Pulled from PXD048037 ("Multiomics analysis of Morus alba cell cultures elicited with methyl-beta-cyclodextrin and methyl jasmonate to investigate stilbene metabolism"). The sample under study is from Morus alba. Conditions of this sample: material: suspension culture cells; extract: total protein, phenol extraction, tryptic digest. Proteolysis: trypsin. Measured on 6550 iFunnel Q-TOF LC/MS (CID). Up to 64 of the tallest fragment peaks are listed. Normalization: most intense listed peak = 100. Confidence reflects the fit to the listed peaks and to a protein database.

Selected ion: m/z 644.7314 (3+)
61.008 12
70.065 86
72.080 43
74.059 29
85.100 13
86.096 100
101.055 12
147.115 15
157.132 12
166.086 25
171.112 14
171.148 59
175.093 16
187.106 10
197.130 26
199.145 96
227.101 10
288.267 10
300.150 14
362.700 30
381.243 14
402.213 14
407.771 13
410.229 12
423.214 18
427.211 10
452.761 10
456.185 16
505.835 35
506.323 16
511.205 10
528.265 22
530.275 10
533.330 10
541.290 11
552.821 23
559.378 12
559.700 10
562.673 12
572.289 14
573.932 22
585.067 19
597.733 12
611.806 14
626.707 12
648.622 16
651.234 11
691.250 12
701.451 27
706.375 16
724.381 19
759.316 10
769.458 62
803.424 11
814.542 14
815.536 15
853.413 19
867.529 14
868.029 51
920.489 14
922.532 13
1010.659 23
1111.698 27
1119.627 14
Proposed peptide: VVPVPESITPVIAASVILK (confidence 0.90)
Calculated mass: 1931.1707 Da
Intensity explained: 53%
Backbone bonds with an ion: 8 of 18
Protein match: Probable quinone oxidoreductase (L484_001759, W9RQX7)
Residues: 357-375
Observed mass: 1931.172 Da
Order not shown by the fragments: P3-V4, P5-I8, P10-V11, S15-L18
Identified fragments:
86.096 L/I immonium
199.145 b2
70.065 P immonium
769.458 y15²⁺
171.148 a2
72.080 V immonium
505.835 y10²⁺
74.059 y1²⁺
701.451 y7
1111.698 y11
197.130 internal-VP
1010.659 y10
528.265 internal-PESIT
147.115 y1
814.542 y8
867.529 y17²⁺
922.532 b9
407.771 y8²⁺
559.378 y5
227.101 internal-PE
187.106 internal-SV